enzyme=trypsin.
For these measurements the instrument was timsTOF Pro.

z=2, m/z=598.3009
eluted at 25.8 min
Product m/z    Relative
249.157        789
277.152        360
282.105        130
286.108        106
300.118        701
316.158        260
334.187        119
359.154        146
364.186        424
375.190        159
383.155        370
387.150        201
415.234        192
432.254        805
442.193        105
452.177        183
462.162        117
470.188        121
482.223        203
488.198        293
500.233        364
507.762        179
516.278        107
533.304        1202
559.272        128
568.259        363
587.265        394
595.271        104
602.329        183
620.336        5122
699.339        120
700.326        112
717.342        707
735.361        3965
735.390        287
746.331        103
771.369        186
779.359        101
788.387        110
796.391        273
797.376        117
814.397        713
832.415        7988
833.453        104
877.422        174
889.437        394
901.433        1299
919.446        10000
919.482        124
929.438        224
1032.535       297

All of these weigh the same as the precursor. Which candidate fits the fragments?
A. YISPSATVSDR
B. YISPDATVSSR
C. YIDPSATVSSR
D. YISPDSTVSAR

D. Number of matched b and y ions: 6 for A, 7 for B, 4 for C and 9 for D.

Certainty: firm, 99%
Peaks accounted for: y4 (432.254) | y5 (533.304) | y6 (620.336) | y7 (735.361) | y8 (832.415) | y9 (919.446) | y10 (1032.535) | b2 (277.152) | b3 (364.186) | y3-NH3 (316.158) | y4-NH3 (415.234) | y5-NH3 (516.278) | y6-H2O (602.329) | y8-H2O (814.397) | y9-H2O (901.433) | y10-H2O^2 (507.762) | b7-H2O (746.331) | a2 (249.157) | SPD-H2O internal (282.105) | SPD internal (300.118) | SPDS internal (387.150) | PDSTV internal (500.233) | PDSTVS internal (587.265)